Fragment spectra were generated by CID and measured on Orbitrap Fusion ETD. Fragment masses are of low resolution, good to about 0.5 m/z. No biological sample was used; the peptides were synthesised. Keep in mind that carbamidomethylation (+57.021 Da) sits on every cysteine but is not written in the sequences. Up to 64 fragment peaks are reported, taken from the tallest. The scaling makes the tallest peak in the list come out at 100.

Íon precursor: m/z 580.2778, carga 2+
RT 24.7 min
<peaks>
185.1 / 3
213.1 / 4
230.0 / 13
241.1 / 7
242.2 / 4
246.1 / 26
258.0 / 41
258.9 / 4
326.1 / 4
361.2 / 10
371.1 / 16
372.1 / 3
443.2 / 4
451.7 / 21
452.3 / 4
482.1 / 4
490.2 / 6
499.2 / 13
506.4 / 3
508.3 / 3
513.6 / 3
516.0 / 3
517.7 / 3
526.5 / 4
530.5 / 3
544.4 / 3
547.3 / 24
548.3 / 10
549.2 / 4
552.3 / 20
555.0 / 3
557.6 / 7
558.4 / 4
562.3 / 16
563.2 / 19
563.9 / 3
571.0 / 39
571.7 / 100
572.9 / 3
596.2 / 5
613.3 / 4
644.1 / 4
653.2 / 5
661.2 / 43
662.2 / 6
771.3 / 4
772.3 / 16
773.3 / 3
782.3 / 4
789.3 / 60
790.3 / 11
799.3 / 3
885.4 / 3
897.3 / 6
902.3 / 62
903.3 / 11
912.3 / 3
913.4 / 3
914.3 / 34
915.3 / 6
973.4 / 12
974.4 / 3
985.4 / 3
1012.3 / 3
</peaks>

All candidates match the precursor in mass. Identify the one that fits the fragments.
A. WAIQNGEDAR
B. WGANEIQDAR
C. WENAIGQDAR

Best fit: A

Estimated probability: 99%
Labelled peaks: 246.1: y2, 361.2: y3, 490.2: y4, 547.3: y5, 661.2: y6, 789.3: y7, 902.3: y8, 451.7: y8++, 973.4: y9, 258.0: b2, 371.1: b3, 499.2: b4, 613.3: b5, 799.3: b7, 914.3: b8, 985.4: b9, 644.1: y6-NH3, 772.3: y7-NH3, 885.4: y8-NH3, 482.1: b4-NH3, 596.2: b5-NH3, 653.2: b6-NH3, 782.3: b7-NH3, 897.3: b8-NH3, 230.0: a2, 571.0: parent-H2O++, 372.1: b3 M+1, 548.3: y5 M+1, 662.2: y6 M+1, 773.3: y7-NH3 M+1, 790.3: y7 M+1, 903.3: y8 M+1, 915.3: b8 M+1, 974.4: y9 M+1